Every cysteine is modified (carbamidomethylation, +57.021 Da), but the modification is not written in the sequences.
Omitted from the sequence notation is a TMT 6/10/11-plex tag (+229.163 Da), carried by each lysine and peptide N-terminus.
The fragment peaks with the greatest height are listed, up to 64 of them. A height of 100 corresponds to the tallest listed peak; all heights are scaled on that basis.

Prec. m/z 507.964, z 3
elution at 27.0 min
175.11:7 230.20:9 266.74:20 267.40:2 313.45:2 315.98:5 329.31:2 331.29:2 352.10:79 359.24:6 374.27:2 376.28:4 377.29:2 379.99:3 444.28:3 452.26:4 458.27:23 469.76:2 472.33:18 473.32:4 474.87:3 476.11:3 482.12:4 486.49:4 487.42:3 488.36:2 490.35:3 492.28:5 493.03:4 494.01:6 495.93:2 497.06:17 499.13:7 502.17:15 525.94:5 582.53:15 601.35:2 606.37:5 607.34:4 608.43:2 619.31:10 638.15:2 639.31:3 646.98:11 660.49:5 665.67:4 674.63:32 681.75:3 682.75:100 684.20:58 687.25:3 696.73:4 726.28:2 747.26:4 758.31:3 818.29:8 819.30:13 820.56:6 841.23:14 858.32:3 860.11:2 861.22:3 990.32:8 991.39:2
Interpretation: EIFQNEKR, 0.99
Modifications: only the fixed ones
Elemental formula: C62[13C]8H114N16[15N]2O19
Protein match: NAD(P) transhydrogenase, mitochondrial (NNT, Q13423)
Protein positions: 64-71
Taxon: Homo sapiens
Measured neutral mass: 1520.870 Da
Peak assignments:
mz,ion
175.11,y1
266.74,y2(2+)
359.24,b1
444.28,a2
452.26,y5(2+)
472.33,b2
473.32,b2+i
502.17,precursor-H2O(3+)
525.94,y6(2+)
582.53,y7(2+)
601.35,b3-H2O
619.31,b3
674.63,b7(2+)

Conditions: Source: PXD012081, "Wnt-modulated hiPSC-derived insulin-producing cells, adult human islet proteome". The sample analysed here came from Homo sapiens. The sample: run type: fraction series; material: hiPSC-derived pancreatic endocrine cells and adult pancreatic islets (mixed in TMT pool); extract: basic pH reversed-phase peptide fraction. The proteins underwent trypsin digestion. Fragmentation by CID; spectra measured on Orbitrap Fusion. Fragment masses are of low resolution, good to about 0.5 m/z.